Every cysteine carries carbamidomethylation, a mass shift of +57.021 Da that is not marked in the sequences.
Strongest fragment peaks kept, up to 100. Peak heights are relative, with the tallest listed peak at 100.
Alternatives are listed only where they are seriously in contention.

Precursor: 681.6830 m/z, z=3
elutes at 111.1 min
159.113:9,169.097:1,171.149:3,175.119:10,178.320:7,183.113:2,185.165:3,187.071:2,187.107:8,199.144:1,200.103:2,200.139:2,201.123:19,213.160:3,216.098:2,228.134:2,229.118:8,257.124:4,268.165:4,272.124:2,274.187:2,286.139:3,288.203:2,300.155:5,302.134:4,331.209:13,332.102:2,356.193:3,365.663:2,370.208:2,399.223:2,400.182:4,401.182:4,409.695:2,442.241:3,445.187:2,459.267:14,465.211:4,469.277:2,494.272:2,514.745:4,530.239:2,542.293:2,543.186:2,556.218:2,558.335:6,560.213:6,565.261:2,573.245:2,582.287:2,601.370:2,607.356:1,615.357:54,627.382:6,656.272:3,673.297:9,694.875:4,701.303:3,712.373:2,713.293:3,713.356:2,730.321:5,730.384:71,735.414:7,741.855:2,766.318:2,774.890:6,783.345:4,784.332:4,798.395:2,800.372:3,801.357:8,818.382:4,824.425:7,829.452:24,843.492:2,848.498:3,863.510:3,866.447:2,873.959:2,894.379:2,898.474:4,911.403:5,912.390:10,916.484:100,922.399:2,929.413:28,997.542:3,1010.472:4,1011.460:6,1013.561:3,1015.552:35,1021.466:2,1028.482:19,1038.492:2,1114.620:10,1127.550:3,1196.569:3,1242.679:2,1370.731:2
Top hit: DLGNCLGAQVVSVDGVQGVR
Estimated confidence: confident
Formula: C84H143N27O30S | Mass error: +2.8 ppm | Bond coverage: 18 of 19 | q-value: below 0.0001 | Precursor neutral mass: 2042.027 Da | Residues the ladder does not order: D1-L2
Annotated peaks:
916.48,y9
730.38,y7
615.36,y6
1015.55,y10
929.41,b9
829.45,y8
1028.48,b10
201.12,a2
459.27,y4
331.21,y3
912.39,b9-17
1114.62,y11
175.12,y1
159.11,int(VS-28)
673.30,b6
801.36,b8
229.12,b2
187.11,int(VS)
558.34,y5
560.21,b5
1011.46,b10-17
730.32,b7
911.40,b9-18
898.47,y9-18
257.12,int(GAQ)
783.35,b8-18
784.33,b8-17
302.13,int(SVD)
1010.47,b10-18
400.18,b4
713.29,b7-17
1196.57,b12-18
997.54,y10-18
356.19,int(GAQV)
171.15,int(VV-28)
442.24,y4-17
656.27,b6-17
1127.55,b11
286.14,b3
713.36,y7-17
332.10,int(GNC)
445.19,int(LGNC)
370.21,int(LGAQ)
272.12,int(VDG)
200.10,int(AQ)
543.19,b5-17
1370.73,y14
274.19,y2
1242.68,y12
200.14,int(QV-28)
228.13,int(QV)
712.37,y7-18
169.10,int(VS-18)
199.14,int(VV)

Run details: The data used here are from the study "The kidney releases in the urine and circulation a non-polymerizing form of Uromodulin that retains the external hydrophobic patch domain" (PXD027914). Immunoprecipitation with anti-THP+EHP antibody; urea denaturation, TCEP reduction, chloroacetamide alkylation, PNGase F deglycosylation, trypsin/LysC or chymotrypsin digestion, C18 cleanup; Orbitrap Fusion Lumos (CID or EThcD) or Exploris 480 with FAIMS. Conditions of this sample: organism: Homo sapiens; method: Orbitrap Fusion Lumos, trypsin digest, EThcD. The digestion used trypsin. Peptide fragmentation: HCD.